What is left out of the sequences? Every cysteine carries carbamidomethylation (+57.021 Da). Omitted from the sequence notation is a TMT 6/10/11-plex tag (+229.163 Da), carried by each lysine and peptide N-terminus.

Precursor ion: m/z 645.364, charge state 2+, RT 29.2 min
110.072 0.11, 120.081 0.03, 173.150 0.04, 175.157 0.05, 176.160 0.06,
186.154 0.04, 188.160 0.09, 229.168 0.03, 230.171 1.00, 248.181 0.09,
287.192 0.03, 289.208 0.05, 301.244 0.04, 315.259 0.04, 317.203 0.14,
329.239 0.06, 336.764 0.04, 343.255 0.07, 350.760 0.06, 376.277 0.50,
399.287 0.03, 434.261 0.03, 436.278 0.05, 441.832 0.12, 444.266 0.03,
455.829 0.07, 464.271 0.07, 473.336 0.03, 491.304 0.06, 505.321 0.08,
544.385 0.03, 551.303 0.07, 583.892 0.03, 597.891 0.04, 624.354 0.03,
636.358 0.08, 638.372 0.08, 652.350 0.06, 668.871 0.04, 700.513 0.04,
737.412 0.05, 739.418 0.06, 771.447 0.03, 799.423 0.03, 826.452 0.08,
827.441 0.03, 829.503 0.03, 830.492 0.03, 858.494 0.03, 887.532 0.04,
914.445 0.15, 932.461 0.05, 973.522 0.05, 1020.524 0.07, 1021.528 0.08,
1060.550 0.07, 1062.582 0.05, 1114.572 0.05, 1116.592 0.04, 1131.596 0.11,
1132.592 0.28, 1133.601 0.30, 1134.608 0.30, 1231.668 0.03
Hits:
1. SFSTFDK (confident, 99%)
Molecular formula: C54[13C]8H94N10[15N]2O17; Monoisotopic mass: 1288.7069 Da; Share of listed intensity explained: 46%; Bonds covered: 6 of 6; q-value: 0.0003; Species: Homo sapiens; Order not fixed by the main ion series: none
Annotation:
y1+: 376.277
y2+: 491.304
y3+: 638.372
y4+: 739.418
y5+: 826.452
y6+: 973.522
b1+: 317.203
b2+: 464.271
b3+: 551.303
b4+: 652.350
b5+: 799.423
b6+: 914.445
a1+: 289.208
a2+: 436.278
a4+: 624.354
parent-H2O++: 636.358
immonium F: 120.081
whole tag: 230.171

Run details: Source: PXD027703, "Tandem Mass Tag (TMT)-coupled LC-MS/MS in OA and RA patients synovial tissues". The origin of the sample is Homo sapiens. Conditions of this sample: run type: fraction series; material: synovial tissue; mixed groups: rheumatoid arthritis pools and osteoarthritis pools; extract: high pH reversed-phase peptide fraction. Protease used: trypsin. Acquired on Q Exactive with HCD.